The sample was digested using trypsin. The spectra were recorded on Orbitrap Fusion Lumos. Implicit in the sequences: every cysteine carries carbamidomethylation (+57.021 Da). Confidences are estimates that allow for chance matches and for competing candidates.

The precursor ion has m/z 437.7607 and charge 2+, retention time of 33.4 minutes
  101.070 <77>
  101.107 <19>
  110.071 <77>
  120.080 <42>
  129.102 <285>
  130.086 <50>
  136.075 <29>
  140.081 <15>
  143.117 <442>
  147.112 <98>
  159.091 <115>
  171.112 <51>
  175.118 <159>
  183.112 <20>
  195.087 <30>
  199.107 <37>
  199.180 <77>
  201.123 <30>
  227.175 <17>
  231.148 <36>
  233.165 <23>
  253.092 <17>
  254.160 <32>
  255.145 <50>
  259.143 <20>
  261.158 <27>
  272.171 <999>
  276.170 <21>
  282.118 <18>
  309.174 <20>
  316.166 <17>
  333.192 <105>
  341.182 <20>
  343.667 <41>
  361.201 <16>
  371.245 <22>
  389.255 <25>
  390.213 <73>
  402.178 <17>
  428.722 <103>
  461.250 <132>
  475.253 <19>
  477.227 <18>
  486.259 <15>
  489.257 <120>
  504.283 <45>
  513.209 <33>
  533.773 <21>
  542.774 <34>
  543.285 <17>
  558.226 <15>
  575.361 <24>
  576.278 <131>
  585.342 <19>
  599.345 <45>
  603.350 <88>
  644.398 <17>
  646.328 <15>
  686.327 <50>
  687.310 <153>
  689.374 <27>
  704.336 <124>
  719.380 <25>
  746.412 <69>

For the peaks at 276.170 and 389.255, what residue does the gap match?
A residue mass of 113.084, that of leucine or isoleucine (L/I), matches the observed gap of 113.085.

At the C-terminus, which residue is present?
Arginine (R)

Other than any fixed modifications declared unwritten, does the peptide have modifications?
No, there is none to report.

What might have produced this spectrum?
KFLVDPR (confidence 98%)

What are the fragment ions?
- y2, 272.171
- y1, 175.118
- b5, 603.350
- y6, 746.412
- y2-NH3, 255.145
- y5, 599.345
- immonium F, 120.080
- y2-H2O, 254.160
- b3, 389.255
- b3-H2O, 371.245
- b2, 276.170
- b2-NH3, 259.143
- FLVD internal, 475.253
- a1, 101.107
- b5-H2O, 585.342
- y4, 486.259

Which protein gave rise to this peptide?
Glycine dehydrogenase (decarboxylating), mitochondrial (GLDC, P23378), residues 218 to 224.

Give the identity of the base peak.
The ion y2 accounts for m/z 272.171: the last 2 residues (PR), charge 1+.

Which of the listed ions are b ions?
b2, b3 and b5.

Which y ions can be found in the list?
y1, y2, y4, y5 and y6.